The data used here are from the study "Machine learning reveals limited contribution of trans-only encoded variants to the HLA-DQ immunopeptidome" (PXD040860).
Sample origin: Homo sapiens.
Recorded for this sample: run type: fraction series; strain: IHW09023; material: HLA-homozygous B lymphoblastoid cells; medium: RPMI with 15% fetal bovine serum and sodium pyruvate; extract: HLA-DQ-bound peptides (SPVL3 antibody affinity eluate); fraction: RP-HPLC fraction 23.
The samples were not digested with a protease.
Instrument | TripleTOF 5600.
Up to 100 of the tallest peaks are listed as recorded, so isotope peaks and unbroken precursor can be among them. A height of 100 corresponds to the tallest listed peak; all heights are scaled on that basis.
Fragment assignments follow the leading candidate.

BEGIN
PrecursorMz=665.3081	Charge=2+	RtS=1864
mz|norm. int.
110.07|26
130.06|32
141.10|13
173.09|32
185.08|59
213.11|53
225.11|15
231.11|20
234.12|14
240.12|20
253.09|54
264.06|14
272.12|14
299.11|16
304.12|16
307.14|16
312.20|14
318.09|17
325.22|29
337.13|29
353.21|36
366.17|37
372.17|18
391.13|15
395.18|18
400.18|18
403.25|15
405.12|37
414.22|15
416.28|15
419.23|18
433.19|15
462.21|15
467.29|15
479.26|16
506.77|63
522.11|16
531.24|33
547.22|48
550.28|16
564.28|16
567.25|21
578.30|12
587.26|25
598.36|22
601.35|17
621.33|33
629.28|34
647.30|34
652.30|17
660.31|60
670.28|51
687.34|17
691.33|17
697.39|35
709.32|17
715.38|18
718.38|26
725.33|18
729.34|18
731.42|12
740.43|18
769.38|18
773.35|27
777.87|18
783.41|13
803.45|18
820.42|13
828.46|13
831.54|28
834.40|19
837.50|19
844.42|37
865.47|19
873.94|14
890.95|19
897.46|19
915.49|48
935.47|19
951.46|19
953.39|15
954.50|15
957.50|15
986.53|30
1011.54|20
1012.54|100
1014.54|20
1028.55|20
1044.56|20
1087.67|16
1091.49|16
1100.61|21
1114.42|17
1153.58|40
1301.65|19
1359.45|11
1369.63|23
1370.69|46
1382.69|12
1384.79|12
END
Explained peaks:
ion	m/z
y4	547.22
y5	660.31
y7	844.42
y8	915.49
y9	1012.54
y9^2	506.77
y10^2	564.28
b3	318.09
b7	670.28
b8	783.41
y8-H2O	897.46
b7-H2O	652.30
internal IIHD	479.26
immonium H	110.07
Likeliest peptide: DSDPAAIIHDFE
How sure: 99%
PTMs: none | Calculated monoisotopic mass: 1328.5885 Da | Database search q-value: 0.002 | Protein's organism: Homo sapiens